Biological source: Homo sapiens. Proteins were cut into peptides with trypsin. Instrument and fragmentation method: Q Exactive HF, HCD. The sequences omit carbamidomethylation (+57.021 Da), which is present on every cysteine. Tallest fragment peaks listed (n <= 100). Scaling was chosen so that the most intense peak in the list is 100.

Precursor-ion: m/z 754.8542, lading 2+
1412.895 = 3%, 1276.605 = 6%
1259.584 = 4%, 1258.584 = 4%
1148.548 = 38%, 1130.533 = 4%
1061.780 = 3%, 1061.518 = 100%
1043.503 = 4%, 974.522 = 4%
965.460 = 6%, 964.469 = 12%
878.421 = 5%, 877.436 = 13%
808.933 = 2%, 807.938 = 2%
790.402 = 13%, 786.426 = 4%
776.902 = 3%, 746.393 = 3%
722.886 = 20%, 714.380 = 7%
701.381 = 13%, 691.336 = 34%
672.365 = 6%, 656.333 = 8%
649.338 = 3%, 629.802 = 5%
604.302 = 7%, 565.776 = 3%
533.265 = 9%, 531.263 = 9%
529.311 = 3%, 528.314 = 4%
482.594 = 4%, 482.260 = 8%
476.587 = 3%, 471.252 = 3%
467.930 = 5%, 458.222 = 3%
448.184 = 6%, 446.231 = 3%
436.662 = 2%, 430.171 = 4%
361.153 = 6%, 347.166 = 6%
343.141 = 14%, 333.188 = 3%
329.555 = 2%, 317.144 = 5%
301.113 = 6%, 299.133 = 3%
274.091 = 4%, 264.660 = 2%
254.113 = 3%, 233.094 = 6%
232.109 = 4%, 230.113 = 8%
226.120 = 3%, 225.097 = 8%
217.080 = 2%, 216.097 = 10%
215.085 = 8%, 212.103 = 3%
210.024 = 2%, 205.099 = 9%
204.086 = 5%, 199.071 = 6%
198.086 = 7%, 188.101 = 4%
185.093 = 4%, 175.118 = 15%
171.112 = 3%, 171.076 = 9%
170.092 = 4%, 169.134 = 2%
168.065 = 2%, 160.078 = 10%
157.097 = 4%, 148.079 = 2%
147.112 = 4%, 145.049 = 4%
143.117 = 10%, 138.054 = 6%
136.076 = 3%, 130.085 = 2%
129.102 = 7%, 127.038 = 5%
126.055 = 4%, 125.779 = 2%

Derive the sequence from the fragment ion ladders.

The precursor at m/z 754.8542, charge 2+, has a neutral mass of 1507.694 Da.

Start at 19.018 (water plus a proton) and follow the y series from the C-terminus:
y1 175.118: +156.100 = R
y3 347.166: +172.048 = a gap consistent with D + G
y4 446.231: +99.065 = V
y5 533.265: +87.034 = S
y6 604.302: +71.037 = A
y7 691.336: +87.034 = S
y8 790.402: +99.066 = V
y9 877.436: +87.034 = S
y10 964.469: +87.033 = S
y11 1061.518: +97.049 = P
y12 1148.548: +87.030 = S
y13 1276.605: +128.057 = Q
What is left from the last y ion to MH+: 232.10 = a gap consistent with M + T

b ladder, read from the N-terminal end, beginning with a proton (1.007):
b2 233.094: +232.087 = a gap consistent with M + T
b3 361.153: +128.059 = Q
b4 448.184: +87.031 = S

That gives [232.087 Da]QSPSSVSASV[172.048 Da]R; these steps do not settle the rest.

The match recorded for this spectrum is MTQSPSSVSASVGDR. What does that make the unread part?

232.087: MT, 232.088 by calculation
172.048: GD, 172.048 by calculation
Total: 1507.694 Da calculated, 1507.694 Da from the precursor.

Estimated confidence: near certain, 99%
Peaks accounted for: {"129.102": "internal-VG-CO", "157.097": "internal-VG", "175.118": "y1+", "185.093": "internal-SP", "188.101": "internal-QS-CO", "198.086": "internal-QS-H2O", "205.099": "a2+", "212.103": "internal-TQ-H2O", "215.085": "b2-H2O+", "216.097": "internal-QS", "230.113": "internal-TQ", "233.094": "b2+", "299.133": "internal-TQS-H2O", "317.144": "internal-TQS", "343.141": "b3-H2O+", "347.166": "y3+", "361.153": "b3+", "430.171": "b4-H2O+", "446.231": "y4+", "448.184": "b4+", "458.222": "internal-PSSVS", "531.263": "y11++", "533.265": "y5+", "565.776": "y12-H2O++", "604.302": "y6+", "629.802": "y13-H2O++", "691.336": "y7+", "790.402": "y8+", "877.436": "y9+", "964.469": "y10+", "1043.503": "y11-H2O+", "1061.518": "y11+", "1130.533": "y12-H2O+", "1148.548": "y12+", "1259.584": "y13-NH3+", "1276.605": "y13+"}